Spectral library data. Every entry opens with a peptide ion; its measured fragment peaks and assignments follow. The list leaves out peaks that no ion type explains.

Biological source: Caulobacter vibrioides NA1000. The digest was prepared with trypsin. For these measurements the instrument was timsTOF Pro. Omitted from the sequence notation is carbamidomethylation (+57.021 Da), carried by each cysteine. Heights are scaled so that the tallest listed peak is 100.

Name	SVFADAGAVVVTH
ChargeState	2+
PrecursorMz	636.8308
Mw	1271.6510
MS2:
334.138 / 36 "int. FAD"
334.173 / 9 "b3"
356.190 / 19 "y3"
405.178 / 34 "int. FADA"
455.259 / 36 "y4"
520.237 / 11 "b5"
543.785 / 21 "y11++"
554.331 / 13 "y5"
625.364 / 22 "y6"
682.385 / 96 "y7"
719.335 / 22 "b8"
735.408 / 22 "y8-H2O"
753.424 / 65 "y8"
850.447 / 9 "y9-H2O"
868.454 / 80 "y9"
939.491 / 100 "y10"
1086.565 / 48 "y11"
END
Confidence: 99%